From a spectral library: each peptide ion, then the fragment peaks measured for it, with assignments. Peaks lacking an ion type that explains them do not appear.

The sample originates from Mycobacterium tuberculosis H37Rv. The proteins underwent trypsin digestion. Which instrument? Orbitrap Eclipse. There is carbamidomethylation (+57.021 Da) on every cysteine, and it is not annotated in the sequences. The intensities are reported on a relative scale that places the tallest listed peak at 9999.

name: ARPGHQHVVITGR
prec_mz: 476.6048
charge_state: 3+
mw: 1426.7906
masses: [110.071, 159.077, 175.118, 266.124, 391.239, 392.703, 420.203, 442.238, 446.271, 519.281, 545.343, 619.347, 644.412, 647.340, 781.467, 883.463]
heights: [4199, 1434, 1456, 1251, 1668, 3362, 1908, 4083, 2933, 2935, 9999, 1492, 5286, 4087, 2295, 1380]
ann: ["immonium H", "int TG", "y1+", "int HQ", "y7++", "b7++", "int PGHQ", "b8++", "y4+", "b5+", "y5+", "a6+", "y6+", "b6+", "y7+", "b8+"]
Est. probability: 99%

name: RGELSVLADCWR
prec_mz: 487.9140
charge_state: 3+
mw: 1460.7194
masses: [175.119, 521.230, 525.278, 543.290, 614.362, 636.257, 642.358, 707.294, 820.377]
heights: [9999, 3124, 2489, 5705, 6192, 4339, 6952, 8140, 3506]
ann: ["y1+", "y3+", "b5-H2O+", "b5+", "a6+", "y4+", "b6+", "y5+", "y6+"]
Est. probability: 99%